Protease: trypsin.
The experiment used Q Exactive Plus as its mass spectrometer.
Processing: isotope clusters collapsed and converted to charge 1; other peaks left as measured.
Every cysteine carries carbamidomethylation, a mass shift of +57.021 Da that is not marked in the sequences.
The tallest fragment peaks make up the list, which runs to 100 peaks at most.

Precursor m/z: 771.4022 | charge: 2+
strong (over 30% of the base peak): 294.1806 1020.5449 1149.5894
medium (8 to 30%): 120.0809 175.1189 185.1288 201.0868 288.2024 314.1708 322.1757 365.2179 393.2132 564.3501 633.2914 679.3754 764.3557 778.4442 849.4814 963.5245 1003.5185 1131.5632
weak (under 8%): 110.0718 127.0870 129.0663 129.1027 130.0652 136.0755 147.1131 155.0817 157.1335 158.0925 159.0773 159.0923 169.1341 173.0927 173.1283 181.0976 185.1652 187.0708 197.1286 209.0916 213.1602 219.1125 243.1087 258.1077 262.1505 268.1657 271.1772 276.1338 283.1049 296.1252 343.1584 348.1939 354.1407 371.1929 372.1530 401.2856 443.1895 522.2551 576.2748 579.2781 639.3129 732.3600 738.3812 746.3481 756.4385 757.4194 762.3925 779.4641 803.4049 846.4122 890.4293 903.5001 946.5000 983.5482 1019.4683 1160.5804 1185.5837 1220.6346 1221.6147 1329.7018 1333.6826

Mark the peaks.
[(175.1189, "y1+"), (288.2024, "y2+"), (401.2856, "y3+"), (564.3501, "y4+"), (679.3754, "y5+"), (778.4442, "y6+"), (849.4814, "y7+"), (963.5245, "y8+"), (1020.5449, "y9+"), (1149.5894, "y10+"), (1220.6346, "y11+"), (209.0916, "b2+"), (322.1757, "b3+"), (393.2132, "b4+"), (522.2551, "b5+"), (579.2781, "b6+"), (764.3557, "b8+"), (158.0925, "y1-NH3+"), (271.1772, "y2-NH3+"), (946.5000, "y8-NH3+"), (1003.5185, "y9-NH3+"), (746.3481, "b8-H2O+"), (181.0976, "a2+"), (294.1806, "a3+"), (365.2179, "a4+"), (762.3925, "p-H2O++"), (157.1335, "internal-LA-CO"), (159.0773, "internal-EG-CO"), (173.0927, "internal-AE-CO"), (185.1288, "internal-LA"), (187.0708, "internal-EG"), (201.0868, "internal-AE"), (243.1087, "internal-GNA"), (258.1077, "internal-AEG"), (314.1708, "internal-LAE"), (371.1929, "internal-LAEG"), (372.1530, "internal-AEGN"), (136.0755, "imm Y")]

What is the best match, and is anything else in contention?
(pyro)-QPLAEGNAVDYLIR
P(correct): 99%